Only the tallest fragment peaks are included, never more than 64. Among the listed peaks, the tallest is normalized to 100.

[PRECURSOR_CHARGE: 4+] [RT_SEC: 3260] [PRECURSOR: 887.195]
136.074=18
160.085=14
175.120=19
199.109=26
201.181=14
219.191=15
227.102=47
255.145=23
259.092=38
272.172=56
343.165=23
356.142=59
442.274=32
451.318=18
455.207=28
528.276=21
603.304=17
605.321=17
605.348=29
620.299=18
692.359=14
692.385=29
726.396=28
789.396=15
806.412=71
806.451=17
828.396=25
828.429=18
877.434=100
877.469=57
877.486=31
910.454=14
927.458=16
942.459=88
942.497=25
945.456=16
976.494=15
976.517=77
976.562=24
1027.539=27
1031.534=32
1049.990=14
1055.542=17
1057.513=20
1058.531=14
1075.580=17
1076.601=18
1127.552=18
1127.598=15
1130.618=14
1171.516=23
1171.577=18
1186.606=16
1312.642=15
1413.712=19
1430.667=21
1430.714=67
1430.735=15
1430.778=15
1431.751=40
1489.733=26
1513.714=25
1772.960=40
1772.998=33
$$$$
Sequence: TDSRPSIANLAGENSFIDNLPEEVVANSYGLPR [99%]
Monoisotopic mass: 3544.7434 Da
Intensity explained: 50%
Cleavages seen: 16 of 32
Measured neutral mass: 3544.751 Da
Order not shown by the fragments: T1-A8, A11-E13, N14-S15, F16-L20, P21-E22, G30-L31
Fragment assignments: imm. Y 136.074, y1 175.120, internal PE-CO 199.109, internal PE 227.102, y2-NH3 255.145, internal EE 259.092, y2 272.172, internal PEE 356.142, y4 442.274, b10++ 528.276, y5 605.348, y6 692.385, y7-NH3 789.396, y7 806.412, b8 828.429, y8 877.469, b9 942.459, y9 976.517, b20-NH3++ 1049.990, b10 1055.542, b20++ 1058.531, y10 1075.580, b22++ 1171.577, y11-H2O 1186.606, b13 1312.642, y13-NH3 1413.712, y13 1430.735, b15 1513.714

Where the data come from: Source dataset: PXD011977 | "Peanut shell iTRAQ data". The sample was obtained from Arachis hypogaea. The sample: run type: fraction series; material: shell; extract: high-pH reversed-phase peptide fraction; itraq channels: mixed treatment conditions. For digestion, trypsin was used. Data acquired on TripleTOF 5600.